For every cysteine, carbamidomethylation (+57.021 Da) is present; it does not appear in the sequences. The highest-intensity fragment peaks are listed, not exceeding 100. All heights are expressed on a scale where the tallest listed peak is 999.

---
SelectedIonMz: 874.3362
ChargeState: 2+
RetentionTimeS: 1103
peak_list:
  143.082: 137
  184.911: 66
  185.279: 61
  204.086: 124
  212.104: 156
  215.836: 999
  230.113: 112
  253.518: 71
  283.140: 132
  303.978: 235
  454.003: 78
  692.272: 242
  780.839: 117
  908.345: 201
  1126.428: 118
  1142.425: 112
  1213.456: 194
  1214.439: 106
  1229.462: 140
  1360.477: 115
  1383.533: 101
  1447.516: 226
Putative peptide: AASASM(ox)SSMSEGDEDEK [uncertain, 55%]; AASASMSSM(ox)SEGDEDEK [uncertain, 40%]
The fragments leave the site open.
Measured neutral mass: 1746.658 Da
Fragment annotation, assuming the first:
b2	143.082
b3-H2O	212.104
b3	230.113
b4-H2O	283.140
y6	692.272
y8	908.345
y10	1126.428
y11	1213.456
y12	1360.477
y13	1447.516

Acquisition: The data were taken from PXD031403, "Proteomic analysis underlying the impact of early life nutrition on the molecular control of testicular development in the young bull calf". Taxonomy: Bos taurus. The sample: material: testes parenchyma. Digestion of the proteins employed trypsin. Instrument: Q Exactive (fragmentation by HCD).